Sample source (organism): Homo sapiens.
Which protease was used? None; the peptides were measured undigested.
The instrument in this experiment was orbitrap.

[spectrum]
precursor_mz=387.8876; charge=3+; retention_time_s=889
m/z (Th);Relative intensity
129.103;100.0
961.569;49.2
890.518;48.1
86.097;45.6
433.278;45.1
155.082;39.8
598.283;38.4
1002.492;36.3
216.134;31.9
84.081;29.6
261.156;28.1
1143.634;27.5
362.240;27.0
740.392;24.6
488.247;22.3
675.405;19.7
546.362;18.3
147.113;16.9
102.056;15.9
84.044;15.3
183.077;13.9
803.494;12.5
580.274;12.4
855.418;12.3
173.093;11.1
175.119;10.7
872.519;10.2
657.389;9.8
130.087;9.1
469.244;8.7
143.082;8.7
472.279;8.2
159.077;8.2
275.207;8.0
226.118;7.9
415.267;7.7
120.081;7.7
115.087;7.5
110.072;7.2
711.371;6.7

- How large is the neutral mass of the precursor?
  With 1.00728 as the proton mass, (m/z − 1.00728) × 3 = 1160.641 Da.

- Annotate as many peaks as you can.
  84.044 E-H2O immonium, 84.081 K-NH3 immonium, 86.097 L/I immonium, 102.056 a1+, 115.087 int(AA-CO), 129.103 y1-H2O+, 130.087 y1-NH3+, 143.082 int(AA), 147.113 y1+, 159.077 int(AS), 173.093 a2+, 183.077 b2-H2O+, 216.134 int(SK), 275.207 y2+, 362.240 y3+, 415.267 y4-H2O+, 433.278 y4+, 469.244 b5-H2O+, 472.279 y9-H2O++, 546.362 y5+, 598.283 b6-H2O+, 657.389 y6-H2O+, 675.405 y6+, 711.371 b7-H2O+, 803.494 y7+, 872.519 y8-H2O+, 961.569 y9+

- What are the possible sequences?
  * EAASKELASKK	99%

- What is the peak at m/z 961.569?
  The annotation at m/z 961.569 is y9+, which stands for the last 9 residues (ASKELASKK), charge 1+.

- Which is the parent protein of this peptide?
  2-hydroxyacyl-CoA lyase 1 (HACL1, Q9UJ83), residues 361 to 371.

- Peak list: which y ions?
  y1, y2, y3, y4, y5, y6, y7 and y9.

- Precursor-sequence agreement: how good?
  Using the theoretical m/z of 387.8873, one obtains an error of +0.7 ppm.